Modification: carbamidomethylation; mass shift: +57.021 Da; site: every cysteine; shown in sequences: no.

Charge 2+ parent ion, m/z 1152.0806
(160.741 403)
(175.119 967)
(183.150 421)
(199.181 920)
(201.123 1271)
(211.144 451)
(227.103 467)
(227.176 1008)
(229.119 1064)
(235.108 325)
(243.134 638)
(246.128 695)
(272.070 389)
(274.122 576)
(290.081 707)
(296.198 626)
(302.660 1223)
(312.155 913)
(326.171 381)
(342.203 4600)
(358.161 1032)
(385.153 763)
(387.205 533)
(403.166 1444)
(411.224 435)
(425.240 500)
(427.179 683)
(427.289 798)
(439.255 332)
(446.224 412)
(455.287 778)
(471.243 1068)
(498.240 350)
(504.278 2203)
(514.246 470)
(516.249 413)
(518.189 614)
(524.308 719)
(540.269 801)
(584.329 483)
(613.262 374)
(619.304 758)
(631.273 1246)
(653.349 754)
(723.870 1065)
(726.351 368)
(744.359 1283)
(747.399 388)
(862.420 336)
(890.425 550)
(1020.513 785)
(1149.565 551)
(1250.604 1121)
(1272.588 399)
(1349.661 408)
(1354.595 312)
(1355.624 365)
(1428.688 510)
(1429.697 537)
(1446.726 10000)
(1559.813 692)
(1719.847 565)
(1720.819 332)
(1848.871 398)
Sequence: LLDIECIPVTECLKDTVER, probability 0.99
Modified residues: only the fixed ones
Molecular formula: C98H167N25O34S2
Mass error: -3.6 ppm
Matched intensity: 73%
Bond coverage: 13 of 18
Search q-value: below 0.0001
From protein: phosphoglycerate mutase (2,3-diphosphoglycerate-dependent) (EmuJ_000799500, A0A068YDW9)
Residues: 143-161
Protein's organism: Echinococcus multilocularis
Residues the ladder does not order: P8-V9, C12-L13, T16-E18
What each peak is:
(160.741 403) (n/a)
(175.119 967) (y1)
(183.150 421) (int(IP-CO))
(199.181 920) (a2)
(201.123 1271) (int(VT))
(211.144 451) (int(IP))
(227.103 467) (n/a)
(227.176 1008) (b2)
(229.119 1064) (int(LD))
(235.108 325) (n/a)
(243.134 638) (int(IE))
(246.128 695) (int(CI-CO))
(272.070 389) (int(EC-H2O))
(274.122 576) (int(CI))
(290.081 707) (int(EC))
(296.198 626) (n/a)
(302.660 1223) (n/a)
(312.155 913) (n/a)
(326.171 381) (n/a)
(342.203 4600) (b3)
(358.161 1032) (int(DIE))
(385.153 763) (int(IEC-H2O))
(387.205 533) (n/a)
(403.166 1444) (int(IEC))
(411.224 435) (n/a)
(425.240 500) (n/a)
(427.179 683) (n/a)
(427.289 798) (a4)
(439.255 332) (n/a)
(446.224 412) (n/a)
(455.287 778) (b4)
(471.243 1068) (int(LDIE))
(498.240 350) (n/a)
(504.278 2203) (y4)
(514.246 470) (n/a)
(516.249 413) (int(IECI))
(518.189 614) (int(DIEC))
(524.308 719) (n/a)
(540.269 801) (n/a)
(584.329 483) (b5)
(613.262 374) (n/a)
(619.304 758) (y5)
(631.273 1246) (n/a)
(653.349 754) (n/a)
(723.870 1065) (y12 2+)
(726.351 368) (b6-H2O)
(744.359 1283) (b6)
(747.399 388) (y6)
(862.420 336) (n/a)
(890.425 550) (n/a)
(1020.513 785) (y8)
(1149.565 551) (y9)
(1250.604 1121) (y10)
(1272.588 399) (n/a)
(1349.661 408) (n/a)
(1354.595 312) (n/a)
(1355.624 365) (n/a)
(1428.688 510) (n/a)
(1429.697 537) (y12-NH3)
(1446.726 10000) (y12)
(1559.813 692) (y13)
(1719.847 565) (y14)
(1720.819 332) (n/a)
(1848.871 398) (y15)

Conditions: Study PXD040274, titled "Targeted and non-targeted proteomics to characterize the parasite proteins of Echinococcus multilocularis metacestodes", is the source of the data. organism=Echinococcus multilocularis. Sample details: material: metacestode vesicle tissue; method: nanoLC C18, Q Exactive, data-dependent label-free. Digestion was done with trypsin. Fragmentation | HCD.